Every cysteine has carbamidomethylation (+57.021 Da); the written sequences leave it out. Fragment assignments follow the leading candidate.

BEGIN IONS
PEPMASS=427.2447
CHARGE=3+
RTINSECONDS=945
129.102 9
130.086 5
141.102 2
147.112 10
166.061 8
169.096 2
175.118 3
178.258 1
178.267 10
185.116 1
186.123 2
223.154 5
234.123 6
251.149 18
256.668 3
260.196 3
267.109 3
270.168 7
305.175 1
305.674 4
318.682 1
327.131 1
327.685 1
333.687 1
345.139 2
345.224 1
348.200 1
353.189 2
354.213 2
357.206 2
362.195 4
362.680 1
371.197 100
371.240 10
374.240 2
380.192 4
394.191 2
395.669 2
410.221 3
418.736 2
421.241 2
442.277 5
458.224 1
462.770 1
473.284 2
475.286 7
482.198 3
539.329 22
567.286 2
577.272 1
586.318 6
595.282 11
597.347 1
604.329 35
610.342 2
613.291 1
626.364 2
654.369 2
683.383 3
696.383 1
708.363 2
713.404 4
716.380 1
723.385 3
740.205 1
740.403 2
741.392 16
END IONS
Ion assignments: y1+ at 175.118; y3+ at 371.240; y3++ at 186.123; y4+ at 442.277; y5+ at 539.329; y5++ at 270.168; y6+ at 626.364; y7+ at 683.383; y8+ at 740.403; b6+ at 597.347; b7+ at 654.369; b7++ at 327.685; b8+ at 741.392; b8++ at 371.197; y3-NH3+ at 354.213; y6-NH3++ at 305.175; y7-NH3++ at 333.687; b7-H2O++ at 318.682; b8-H2O+ at 723.385; b8-H2O++ at 362.195; a8+ at 713.404; p-H2O+++ at 421.241; PA-CO internal at 141.102; PA internal at 169.096
Sequences that fit: {"RKPSAGGSPAPVR": 0.99}
Share of listed intensity explained: 51%
Bond coverage: 7 of 12
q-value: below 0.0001
Stretches of unproven order: R1-A5, P11-V12
Further peaks fit a co-eluting peptide: IHETNLK [z=2] - y1+ at 147.112; b2+ at 251.149; y2+ at 260.196; y3+ at 374.240; b3+ at 380.192; y4+ at 475.286; b5+ at 595.282; y5+ at 604.329; b6+ at 708.363

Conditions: Baboons were injected in the striatum with small or large alpha-synuclein proteopathic seeds purified from Parkinson's disease brains to study prion-like spreading in primates. Proteomics of the putamen (local) and entorhinal cortex (distant) was performed to assess temporal and spatial responses to seed injection. Experimental condition: organism: Papio (baboon). Digested with trypsin. Instrument: Orbitrap Fusion Lumos; fragmentation: HCD.